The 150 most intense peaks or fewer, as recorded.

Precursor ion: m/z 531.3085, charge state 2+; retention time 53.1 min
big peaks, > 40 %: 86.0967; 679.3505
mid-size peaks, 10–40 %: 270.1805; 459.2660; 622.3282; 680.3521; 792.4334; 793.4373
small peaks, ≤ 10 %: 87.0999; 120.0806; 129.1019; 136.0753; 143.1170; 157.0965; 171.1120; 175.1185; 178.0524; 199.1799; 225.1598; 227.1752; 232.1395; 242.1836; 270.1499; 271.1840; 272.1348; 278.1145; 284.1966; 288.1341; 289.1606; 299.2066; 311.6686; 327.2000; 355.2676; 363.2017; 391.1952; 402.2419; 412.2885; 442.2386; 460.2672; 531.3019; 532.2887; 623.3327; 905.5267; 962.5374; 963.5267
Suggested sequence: VGILGYGIGGR, near certain
PTMs: none | Molecular formula: C48H80N14O13 | Precursor error: -0.5 ppm | Intensity explained: 90% | Bond coverage: 10 of 10 | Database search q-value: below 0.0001 | Species: Amycolatopsis mediterranei | Observed mass: 1060.602 Da
Fragment matches:
m/z 175.1185: y1
m/z 232.1395: y2
m/z 289.1606: y3
m/z 402.2419: y4
m/z 459.2660: y5
m/z 622.3282: y6
m/z 311.6686: y6++
m/z 679.3505: y7
m/z 792.4334: y8
m/z 962.5374: y10
m/z 157.0965: b2
m/z 270.1805: b3
m/z 272.1348: y3-NH3
m/z 442.2386: y5-NH3
m/z 129.1019: a2
m/z 242.1836: a3
m/z 143.1170: internal GI-CO
m/z 171.1120: internal GI
m/z 199.1799: internal IL-CO
m/z 227.1752: internal IL
m/z 278.1145: internal GYG
m/z 284.1966: internal GIL
m/z 391.1952: internal LGYG
m/z 86.0967: imm(L/I)
m/z 136.0753: imm(Y)
m/z 87.0999: imm(L/I) 13C
m/z 271.1840: b3 13C
m/z 460.2672: y5 13C
m/z 623.3327: y6 13C
m/z 680.3521: y7 13C
m/z 793.4373: y8 13C

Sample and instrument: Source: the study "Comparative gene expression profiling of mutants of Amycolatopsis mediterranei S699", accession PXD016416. Source organism: Amycolatopsis mediterranei S699. Conditions of this sample: material: cells. Digested with trypsin. MS instrument: Q Exactive.